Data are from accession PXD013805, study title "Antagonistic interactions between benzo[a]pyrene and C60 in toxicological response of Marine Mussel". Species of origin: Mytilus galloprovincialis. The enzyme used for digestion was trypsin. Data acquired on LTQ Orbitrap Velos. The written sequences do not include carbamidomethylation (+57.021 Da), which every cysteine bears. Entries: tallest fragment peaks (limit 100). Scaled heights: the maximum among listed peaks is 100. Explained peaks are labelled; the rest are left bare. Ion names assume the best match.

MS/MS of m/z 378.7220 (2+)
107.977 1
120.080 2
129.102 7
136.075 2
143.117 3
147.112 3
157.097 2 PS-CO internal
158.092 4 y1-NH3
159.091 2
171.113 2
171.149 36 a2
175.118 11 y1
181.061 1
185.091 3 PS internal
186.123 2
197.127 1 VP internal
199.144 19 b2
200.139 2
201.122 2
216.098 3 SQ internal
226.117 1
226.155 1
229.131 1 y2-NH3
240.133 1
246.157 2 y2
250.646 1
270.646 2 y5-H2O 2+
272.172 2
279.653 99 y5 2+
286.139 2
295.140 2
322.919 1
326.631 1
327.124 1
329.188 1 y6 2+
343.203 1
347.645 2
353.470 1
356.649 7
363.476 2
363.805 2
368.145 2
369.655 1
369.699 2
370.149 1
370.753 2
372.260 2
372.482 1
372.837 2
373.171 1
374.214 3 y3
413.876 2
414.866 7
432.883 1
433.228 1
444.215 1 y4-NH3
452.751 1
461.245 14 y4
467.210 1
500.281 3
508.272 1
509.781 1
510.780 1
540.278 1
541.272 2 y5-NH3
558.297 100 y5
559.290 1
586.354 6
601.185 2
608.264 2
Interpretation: VVPSQAR
Assignment confidence: 99%
Alternative assignments: none close
Precursor error: +0.6 ppm
Share of listed intensity explained: 75%
Backbone bonds with an ion: 6 of 6
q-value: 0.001
Precursor neutral mass: 755.429 Da
Residues whose order the peaks leave open: none